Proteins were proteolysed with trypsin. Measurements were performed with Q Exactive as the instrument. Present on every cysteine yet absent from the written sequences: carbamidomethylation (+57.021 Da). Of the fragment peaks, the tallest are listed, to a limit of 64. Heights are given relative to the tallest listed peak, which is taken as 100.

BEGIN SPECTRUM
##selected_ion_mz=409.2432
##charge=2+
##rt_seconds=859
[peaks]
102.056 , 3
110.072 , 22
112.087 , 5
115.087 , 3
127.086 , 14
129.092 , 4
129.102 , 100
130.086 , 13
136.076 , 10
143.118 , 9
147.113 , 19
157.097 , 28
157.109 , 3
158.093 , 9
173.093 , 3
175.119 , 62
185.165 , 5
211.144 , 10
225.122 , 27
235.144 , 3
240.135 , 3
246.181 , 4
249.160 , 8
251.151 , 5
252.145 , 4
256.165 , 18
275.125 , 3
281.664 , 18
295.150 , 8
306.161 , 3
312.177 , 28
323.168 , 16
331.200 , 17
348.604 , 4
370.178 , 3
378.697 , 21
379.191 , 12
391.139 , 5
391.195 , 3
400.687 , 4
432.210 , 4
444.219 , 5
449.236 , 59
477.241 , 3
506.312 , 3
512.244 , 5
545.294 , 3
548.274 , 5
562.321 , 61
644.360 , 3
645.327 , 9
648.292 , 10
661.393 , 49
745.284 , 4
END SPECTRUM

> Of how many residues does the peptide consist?
Residue count: 7.

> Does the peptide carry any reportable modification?
No, none.

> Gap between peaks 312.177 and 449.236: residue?
The observed gap, 137.059, agrees with the residue mass of histidine (H), 137.059.

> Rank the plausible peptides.
GVVLHHR
Confidence in the match: 99%
Could also be: none in contention

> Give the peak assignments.
110.072  Imm-H
112.087  Imm-R-NH3
129.102  a2
157.097  b2
157.109  y1-H2O
158.093  y1-NH3
175.119  y1
251.151  int(LH)
256.165  b3
275.125  int(HH)
281.664  y4^2
295.150  y2-NH3
312.177  y2
331.200  y5^2
432.210  y3-NH3
449.236  y3
506.312  b5
545.294  y4-NH3
562.321  y4
644.360  y5-NH3
661.393  y5